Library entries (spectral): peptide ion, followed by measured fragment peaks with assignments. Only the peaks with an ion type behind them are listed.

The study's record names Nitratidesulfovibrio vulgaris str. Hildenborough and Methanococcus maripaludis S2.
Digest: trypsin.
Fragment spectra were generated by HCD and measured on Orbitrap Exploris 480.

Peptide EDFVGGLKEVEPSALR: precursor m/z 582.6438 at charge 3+
[
> mass = 102.0552, i = 20, ion = a1
> mass = 120.0810, i = 46, ion = imm F
> mass = 175.1190, i = 10, ion = y1
> mass = 217.0818, i = 6, ion = a2
> mass = 227.0665, i = 10, ion = b2-H2O
> mass = 242.1871, i = 4, ion = internal LK
> mass = 245.0773, i = 28, ion = b2
> mass = 272.1668, i = 23, ion = y5++
> mass = 299.2090, i = 4, ion = internal GLK
> mass = 356.2302, i = 5, ion = internal GGLK
> mass = 359.2410, i = 4, ion = y3
> mass = 374.1351, i = 9, ion = b3-H2O
> mass = 392.1452, i = 13, ion = b3
> mass = 446.2732, i = 18, ion = y4
> mass = 479.2364, i = 8, ion = b9-H2O++
> mass = 514.7918, i = 14, ion = y9++
> mass = 526.3024, i = 5, ion = y5-NH3
> mass = 543.3262, i = 100, ion = y5
> mass = 587.2446, i = 5, ion = b6-H2O
> mass = 599.8423, i = 5, ion = y11++
> mass = 619.3489, i = 7, ion = y12-H2O++
> mass = 628.3550, i = 50, ion = y12++
> mass = 654.3541, i = 4, ion = y6-H2O
> mass = 672.3691, i = 25, ion = y6
> mass = 677.8896, i = 22, ion = y13++
> mass = 751.4230, i = 14, ion = y14++
> mass = 753.4294, i = 4, ion = y7-H2O
> mass = 771.4361, i = 23, ion = y7
> mass = 882.4780, i = 4, ion = y8-H2O
> mass = 900.4822, i = 34, ion = y8
> mass = 957.4695, i = 15, ion = b9-H2O
> mass = 975.4838, i = 5, ion = b9
> mass = 1028.5835, i = 8, ion = y9
> mass = 1056.5474, i = 5, ion = b10-H2O
]
Assignment confidence: 0.99